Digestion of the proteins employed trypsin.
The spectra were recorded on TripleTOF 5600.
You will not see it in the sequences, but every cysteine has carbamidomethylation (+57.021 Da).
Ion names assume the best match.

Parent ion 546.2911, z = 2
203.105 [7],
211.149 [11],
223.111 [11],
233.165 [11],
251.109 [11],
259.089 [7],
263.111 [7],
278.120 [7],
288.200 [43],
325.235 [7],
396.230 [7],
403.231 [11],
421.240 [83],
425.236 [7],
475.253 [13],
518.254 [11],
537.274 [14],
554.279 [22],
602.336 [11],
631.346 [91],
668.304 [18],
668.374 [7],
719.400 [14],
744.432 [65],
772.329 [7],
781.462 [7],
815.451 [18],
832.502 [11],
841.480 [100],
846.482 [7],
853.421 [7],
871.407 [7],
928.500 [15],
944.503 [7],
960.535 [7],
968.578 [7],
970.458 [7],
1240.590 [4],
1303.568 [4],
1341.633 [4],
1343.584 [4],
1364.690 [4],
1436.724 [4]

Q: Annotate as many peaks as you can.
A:
m/z 288.20: y2
m/z 403.23: y3
m/z 518.25: y4
m/z 631.35: y5
m/z 744.43: y6
m/z 841.48: y7
m/z 421.24: y7²⁺
m/z 928.50: y8
m/z 223.11: a2
m/z 537.27: p-H2O²⁺
m/z 554.28: internal PILDD

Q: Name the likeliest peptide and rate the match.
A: YSPILDDLR
Match confidence: confident, 99%

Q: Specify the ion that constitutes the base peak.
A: At m/z 841.480 the ion is y7, which denotes the last 7 residues (PILDDLR), charge 1+.

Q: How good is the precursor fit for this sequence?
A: The calculated m/z comes out at 546.2902, for an error of +1.6 ppm.